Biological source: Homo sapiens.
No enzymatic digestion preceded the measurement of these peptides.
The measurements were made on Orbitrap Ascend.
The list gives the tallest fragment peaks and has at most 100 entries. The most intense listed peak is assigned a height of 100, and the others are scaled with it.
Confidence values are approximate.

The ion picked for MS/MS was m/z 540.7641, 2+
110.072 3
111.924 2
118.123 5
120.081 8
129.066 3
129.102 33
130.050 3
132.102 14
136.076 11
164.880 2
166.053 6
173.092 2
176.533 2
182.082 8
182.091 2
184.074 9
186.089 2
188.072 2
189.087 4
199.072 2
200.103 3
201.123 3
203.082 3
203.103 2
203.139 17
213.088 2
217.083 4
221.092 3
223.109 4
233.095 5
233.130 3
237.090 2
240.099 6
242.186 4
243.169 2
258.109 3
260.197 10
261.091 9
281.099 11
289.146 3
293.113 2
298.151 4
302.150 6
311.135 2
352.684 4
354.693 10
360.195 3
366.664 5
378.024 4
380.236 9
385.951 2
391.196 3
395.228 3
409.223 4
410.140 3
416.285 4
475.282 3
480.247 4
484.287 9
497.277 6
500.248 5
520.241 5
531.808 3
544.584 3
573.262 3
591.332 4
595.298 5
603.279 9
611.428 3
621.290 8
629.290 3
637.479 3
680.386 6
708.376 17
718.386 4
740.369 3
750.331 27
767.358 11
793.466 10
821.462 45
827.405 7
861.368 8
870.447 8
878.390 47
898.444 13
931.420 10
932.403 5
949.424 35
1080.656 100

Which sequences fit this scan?
1. KFDETEQAL (99%)

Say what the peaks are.
132.102 (y1 +L); 203.139 (y2 +A); 391.196 (b3 +KFD); 520.241 (b4 +E); 621.290 (b5 +T); 750.331 (b6 +E); 878.390 (b7 +Q); 949.424 (b8 +A); 603.279 (b5-H2O); 366.664 (b6-H2O^2); 861.368 (b7-NH3); 931.420 (b8-H2O); 932.403 (b8-NH3); 120.081 (Imm-F)

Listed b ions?
b3, b4, b5, b6, b7 and b8.

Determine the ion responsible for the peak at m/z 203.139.
m/z 203.139 corresponds to y2, i.e. the last 2 residues (AL), charge 1+.

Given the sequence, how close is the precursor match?
m/z (calc) = 540.7640; error = +0.1 ppm.